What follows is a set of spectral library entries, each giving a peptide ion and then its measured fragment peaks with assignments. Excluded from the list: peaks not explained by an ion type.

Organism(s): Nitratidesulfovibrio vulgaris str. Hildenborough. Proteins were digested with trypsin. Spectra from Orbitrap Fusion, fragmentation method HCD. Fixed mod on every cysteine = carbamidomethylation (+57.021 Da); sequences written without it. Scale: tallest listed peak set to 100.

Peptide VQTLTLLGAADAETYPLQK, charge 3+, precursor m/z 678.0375
102.055 5 imm E
136.076 9 imm Y
147.113 7 y1
211.109 7 b2-NH3
228.135 20 b2
257.161 5 y2-H2O
258.109 4 int AAD
258.145 8 y2-NH3
275.173 17 y2
315.130 8 int GAAD
339.204 25 int PLQ
385.246 5 int TLLG
468.283 5 y4-NH3
485.310 100 y4
638.389 15 b6-H2O
648.375 25 y5
656.402 23 b6
749.424 28 y6
808.496 8 b8-H2O
826.505 6 b8
878.465 28 y7
949.500 21 y8
1064.531 24 y9
1135.567 8 y10
1263.628 19 y12
Reliability: 0.99

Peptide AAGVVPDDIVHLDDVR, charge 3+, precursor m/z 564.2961
115.087 39 a2
143.082 37 b2
175.119 14 y1
200.104 32 b3
228.134 5 int AGV
256.165 4 int GVV
271.178 47 a4
274.188 100 y2
299.173 26 b4
327.203 5 int AGVV
328.116 40 int PDD
389.216 5 y3
441.201 27 int PDDI
481.207 14 int HLDD
504.244 5 y4
540.270 10 int PDDIV
541.285 4 y9^2
617.331 18 y5
647.328 56 y11^2
647.830 58 y11^2+i
677.328 5 int PDDIVH
696.862 13 y12^2
697.365 15 y12^2+i
754.387 50 y6
853.458 35 y7
966.542 12 y8
1081.566 6 y9
1196.593 11 y10
1293.647 16 y11
1294.651 16 y11+i
Reliability: 0.99

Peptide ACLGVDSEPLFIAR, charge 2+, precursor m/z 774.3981
175.120 11 y1
232.076 66 b2
402.182 16 b4
506.308 9 y4
716.450 65 y6
932.523 50 y8
1047.556 100 y9
1146.619 39 y10
1203.641 99 y11
1316.720 34 y12
Reliability: 0.99